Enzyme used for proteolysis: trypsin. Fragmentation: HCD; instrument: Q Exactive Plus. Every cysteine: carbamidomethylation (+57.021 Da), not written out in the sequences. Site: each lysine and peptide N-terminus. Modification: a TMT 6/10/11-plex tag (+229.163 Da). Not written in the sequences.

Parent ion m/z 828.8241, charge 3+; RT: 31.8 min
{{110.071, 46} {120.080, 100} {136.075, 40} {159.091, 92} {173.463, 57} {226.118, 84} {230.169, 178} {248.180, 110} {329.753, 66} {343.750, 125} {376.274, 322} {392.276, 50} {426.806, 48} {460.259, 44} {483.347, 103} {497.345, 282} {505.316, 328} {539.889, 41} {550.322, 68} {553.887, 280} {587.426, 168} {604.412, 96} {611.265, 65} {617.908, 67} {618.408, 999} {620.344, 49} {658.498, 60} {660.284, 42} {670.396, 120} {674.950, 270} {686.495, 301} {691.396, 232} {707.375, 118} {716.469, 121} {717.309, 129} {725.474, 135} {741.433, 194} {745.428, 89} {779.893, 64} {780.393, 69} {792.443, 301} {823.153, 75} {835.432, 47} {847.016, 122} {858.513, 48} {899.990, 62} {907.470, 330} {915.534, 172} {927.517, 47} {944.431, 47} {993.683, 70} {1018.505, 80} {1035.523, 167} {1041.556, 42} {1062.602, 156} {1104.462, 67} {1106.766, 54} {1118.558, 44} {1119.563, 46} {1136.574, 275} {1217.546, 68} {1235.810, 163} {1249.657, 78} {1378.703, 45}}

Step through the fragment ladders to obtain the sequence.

The precursor is at m/z 828.8241, its charge is 3+, and its neutral mass is 2483.450 Da.

y series (read from the C-terminus; start 19.018, water plus a proton):
y1 376.274: +357.256 = K(+229.16)
y2 505.316: +129.042 = E
y3 691.396: +186.080 = W
y4 792.443: +101.047 = T
y5 907.470: +115.027 = D
y6 1035.523: +128.053 = Q
y7 1136.574: +101.051 = T
y8 1249.657: +113.083 = L/I
y9 1378.703: +129.046 = E
From the final y ion to the whole peptide (MH+): 1105.75 = a gap that this step does not resolve

b-ion ladder, read starting at the N-terminus, from a single proton (1.007):
b1 587.426: +586.419 = K(+229.16) with the terminal +229.16
b2 686.495: +99.069 = V
b? 993.683: +307.188 = a gap that this step does not resolve
b? 1106.766: +113.083 = L/I
b? 1235.810: +129.044 = E

The steps fix KV(307.188 Da)LELTQDTWEK, where a mass stands for residues that they leave open. Any L could be I.

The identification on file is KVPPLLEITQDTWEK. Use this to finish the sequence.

Gap 307.188 -> PPL (307.190)
Total: 2483.461 Da calculated, 2483.450 Da from the precursor.

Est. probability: 99%
Annotation:
376.274	y1
505.316	y2
691.396	y3
792.443	y4
907.470	y5
1035.523	y6
1136.574	y7
1249.657	y8
1378.703	y9
899.990	y13^2
587.426	b1
686.495	b2
343.750	b2^2
392.276	b3^2
993.683	b5
497.345	b5^2
1106.766	b6
553.887	b6^2
1235.810	b7
618.408	b7^2
674.950	b8^2
725.474	b9^2
847.016	b11^2
1018.505	y6-NH3
1118.558	y7-H2O
716.469	b9-H2O^2
658.498	a2
823.153	precursor-NH3^3
550.322	int PPLLE
159.091	immonium W
230.169	whole tag
1119.563	y7-H2O isotope